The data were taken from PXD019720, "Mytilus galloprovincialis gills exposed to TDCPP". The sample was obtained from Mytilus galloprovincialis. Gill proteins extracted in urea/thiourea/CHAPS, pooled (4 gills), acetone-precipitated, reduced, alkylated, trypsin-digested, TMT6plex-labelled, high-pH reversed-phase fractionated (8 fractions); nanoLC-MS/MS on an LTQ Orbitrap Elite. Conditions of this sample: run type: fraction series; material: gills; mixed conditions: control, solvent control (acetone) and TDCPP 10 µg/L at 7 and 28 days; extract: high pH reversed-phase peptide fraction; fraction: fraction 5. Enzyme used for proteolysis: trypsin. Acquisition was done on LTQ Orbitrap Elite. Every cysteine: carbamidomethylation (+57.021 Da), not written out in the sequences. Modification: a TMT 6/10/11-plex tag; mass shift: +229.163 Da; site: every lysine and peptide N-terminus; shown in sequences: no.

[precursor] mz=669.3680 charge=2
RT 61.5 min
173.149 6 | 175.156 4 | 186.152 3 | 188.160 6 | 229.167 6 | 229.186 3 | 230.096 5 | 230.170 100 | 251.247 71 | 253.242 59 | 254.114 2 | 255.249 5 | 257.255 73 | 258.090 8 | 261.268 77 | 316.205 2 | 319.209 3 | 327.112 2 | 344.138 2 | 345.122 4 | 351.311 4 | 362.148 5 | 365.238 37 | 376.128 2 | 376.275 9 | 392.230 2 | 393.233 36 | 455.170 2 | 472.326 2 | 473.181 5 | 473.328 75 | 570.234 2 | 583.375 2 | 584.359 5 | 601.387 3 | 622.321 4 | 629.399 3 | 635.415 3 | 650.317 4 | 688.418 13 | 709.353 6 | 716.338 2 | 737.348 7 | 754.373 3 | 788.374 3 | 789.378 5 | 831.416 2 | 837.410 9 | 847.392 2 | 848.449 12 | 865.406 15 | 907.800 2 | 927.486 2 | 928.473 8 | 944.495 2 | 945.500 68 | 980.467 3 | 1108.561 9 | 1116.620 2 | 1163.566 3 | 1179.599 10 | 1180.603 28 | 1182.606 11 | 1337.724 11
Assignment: YPCSQPK - 99%
Intensity explained: 50%; Cleavages seen: 6 of 6; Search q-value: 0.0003; Measured neutral mass: 1336.721 Da; Residues the ladder does not order: none
Fragment matches:
376.28: y1
473.33: y2
601.39: y3
688.42: y4
848.45: y5
945.50: y6
393.23: b1
650.32: b3
737.35: b4
865.41: b5
583.38: y3-H2O
584.36: y3-NH3
831.42: y5-NH3
927.49: y6-H2O
928.47: y6-NH3
847.39: b5-H2O
365.24: a1
622.32: a3
709.35: a4
837.41: a5
1337.72: precursor
327.11: internal PCS-H2O
345.12: internal PCS
376.13: internal CSQ
473.18: internal PCSQ
570.23: internal PCSQP
230.17: whole tag